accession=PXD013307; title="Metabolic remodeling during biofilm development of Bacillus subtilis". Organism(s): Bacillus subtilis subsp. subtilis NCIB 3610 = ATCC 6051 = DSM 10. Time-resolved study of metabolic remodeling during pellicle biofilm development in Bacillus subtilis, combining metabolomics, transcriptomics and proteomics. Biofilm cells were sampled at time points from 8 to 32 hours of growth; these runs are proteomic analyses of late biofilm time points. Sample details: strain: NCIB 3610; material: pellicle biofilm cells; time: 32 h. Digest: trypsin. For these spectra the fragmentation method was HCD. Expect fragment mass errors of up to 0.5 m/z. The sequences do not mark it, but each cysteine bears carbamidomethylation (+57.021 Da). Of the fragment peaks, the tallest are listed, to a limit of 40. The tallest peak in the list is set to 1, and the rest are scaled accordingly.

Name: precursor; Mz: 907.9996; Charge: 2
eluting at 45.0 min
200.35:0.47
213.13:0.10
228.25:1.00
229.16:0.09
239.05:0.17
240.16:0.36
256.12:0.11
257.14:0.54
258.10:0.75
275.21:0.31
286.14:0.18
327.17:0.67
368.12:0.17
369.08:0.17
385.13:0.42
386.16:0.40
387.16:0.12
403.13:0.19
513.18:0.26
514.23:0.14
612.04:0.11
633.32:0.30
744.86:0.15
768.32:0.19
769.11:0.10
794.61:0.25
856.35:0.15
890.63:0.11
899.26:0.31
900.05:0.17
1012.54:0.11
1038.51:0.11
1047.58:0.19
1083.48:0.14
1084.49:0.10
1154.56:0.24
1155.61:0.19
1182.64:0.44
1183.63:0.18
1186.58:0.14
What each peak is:
- a2, 200.35
- b2, 228.25
- y2-18, 257.14
- y2, 275.21
- b3, 327.17
- y3-18, 385.13
- y3, 403.13
- b4, 513.18
- y5, 633.32
- y12^2, 744.86
- b6, 768.32
- y13^2, 794.61
- p-18^2, 899.26
- b8, 1012.54
- y9, 1047.58
- b9, 1083.48
- b9+i, 1084.49
- b10, 1182.64
- b10+i, 1183.63
- y10-17, 1186.58
Putative IDs: {"NIVWVRPFAVTEQQK": "99%"}
Modifications: none
Molecular formula: C84H131N23O22
Precursor mass error: +0.4 ppm
Matched intensity: 62%
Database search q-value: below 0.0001
Protein match: Polyketide synthase PksL (pksL, Q05470)
Position in protein: 1117-1131
Species: Bacillus subtilis
Neutral mass: 1813.985 Da
Order taken from the database: N1-I2, V5-R6, P7-F8, T11-E12, Q14-K15